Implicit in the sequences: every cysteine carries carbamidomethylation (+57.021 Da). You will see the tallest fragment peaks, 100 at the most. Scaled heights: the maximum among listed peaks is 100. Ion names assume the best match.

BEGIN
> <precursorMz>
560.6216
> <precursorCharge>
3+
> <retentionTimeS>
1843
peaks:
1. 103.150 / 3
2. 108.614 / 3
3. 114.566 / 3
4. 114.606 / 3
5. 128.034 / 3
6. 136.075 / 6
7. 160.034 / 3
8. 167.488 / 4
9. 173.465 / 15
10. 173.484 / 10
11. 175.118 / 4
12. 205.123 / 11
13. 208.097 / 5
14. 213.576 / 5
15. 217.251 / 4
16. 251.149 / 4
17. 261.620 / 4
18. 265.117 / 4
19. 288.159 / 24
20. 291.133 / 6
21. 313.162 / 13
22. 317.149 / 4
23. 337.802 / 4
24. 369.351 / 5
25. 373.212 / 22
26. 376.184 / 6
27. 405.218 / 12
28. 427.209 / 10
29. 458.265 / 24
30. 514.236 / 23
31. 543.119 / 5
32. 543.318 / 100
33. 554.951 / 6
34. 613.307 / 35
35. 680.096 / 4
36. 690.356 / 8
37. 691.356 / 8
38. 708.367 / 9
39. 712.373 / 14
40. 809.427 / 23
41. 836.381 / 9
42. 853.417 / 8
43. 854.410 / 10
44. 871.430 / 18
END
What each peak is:
mz,ion
175.118,y_1 +R
427.209,y_3 +HD
514.236,y_4 +S
613.307,y_5 +V
712.373,y_6 +V
809.427,y_7 +P
405.218,y_7^2+
708.367,b_6
871.430,b_7 +Y
690.356,b_6-18
853.417,b_7-18
854.410,b_7-17
554.951,p-17^3+
136.075,Imm-Y
Ranking: {"QIHLSEYPVVSHDR": "near certain, 99%"}
Modifications: none; Calculated monoisotopic mass: 1678.8427 Da; Precursor mass error: +0.2 ppm; Share of listed intensity explained: 37%; Cleavages seen: 7 of 13; Protein: proline--tRNA ligase (prs1, B6K068); Protein positions: 12-25; Species: Schizosaccharomyces japonicus; Stretches of unproven order: Q1-E6, H12-D13

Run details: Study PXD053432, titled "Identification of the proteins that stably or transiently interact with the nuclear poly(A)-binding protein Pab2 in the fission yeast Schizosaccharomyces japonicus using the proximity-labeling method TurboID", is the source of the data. Sample source (organism): Schizosaccharomyces japonicus. Cells lysed in RIPA buffer; biotinylated proteins captured on streptavidin beads, trypsin-digested, desalted on SOLAµ plates; label-free nanoLC-MS/MS (Easy-nLC 1200, 60-min C18 gradient) on Orbitrap Fusion; MaxQuant search. Conditions of this sample: material: vegetative cells; genotype: parental strain (untagged); treatment: no bait (parental control); extract: streptavidin enrichment of biotinylated proteins. Peptides were generated by digestion with trypsin. Precursors were fragmented using HCD; instrument: Orbitrap Fusion.